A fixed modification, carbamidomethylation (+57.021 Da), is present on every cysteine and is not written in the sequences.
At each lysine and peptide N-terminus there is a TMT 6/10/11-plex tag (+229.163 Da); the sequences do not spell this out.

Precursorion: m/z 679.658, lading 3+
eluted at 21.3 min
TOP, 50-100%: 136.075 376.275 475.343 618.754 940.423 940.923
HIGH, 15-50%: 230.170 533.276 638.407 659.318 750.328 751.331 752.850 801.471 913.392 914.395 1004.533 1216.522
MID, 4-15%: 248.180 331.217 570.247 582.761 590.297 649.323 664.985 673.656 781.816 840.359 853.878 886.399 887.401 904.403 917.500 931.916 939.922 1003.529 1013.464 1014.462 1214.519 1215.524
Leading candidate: TSDGCYVSDYYVK + a sodium ion in place of a proton (+21.982 Da) (site open)
Estimated confidence: probable, 90%
Marked peaks: imm. Y at 136.075; intact tag at 230.170; b(1) at 331.217; y(1) at 376.275; y(2) at 475.343; b(3) at 533.276; b(4) at 590.297; y(3) at 638.407; precursor-H2O+++ at 673.656; b(5) at 750.328; y(10)++ at 752.850; y(4) at 801.471; y(12)++ at 853.878; b(6) at 913.392

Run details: The sample derives from Thermochaetoides thermophila. The sample: strain: CGMCC 3.17990; material: mycelium; medium: CCM medium; time: 3 days growth; temperature: 30, 50 and 55 °C mixed in one TMT set; fraction: 15. Digest: trypsin. Instrument: Q Exactive Plus, HCD.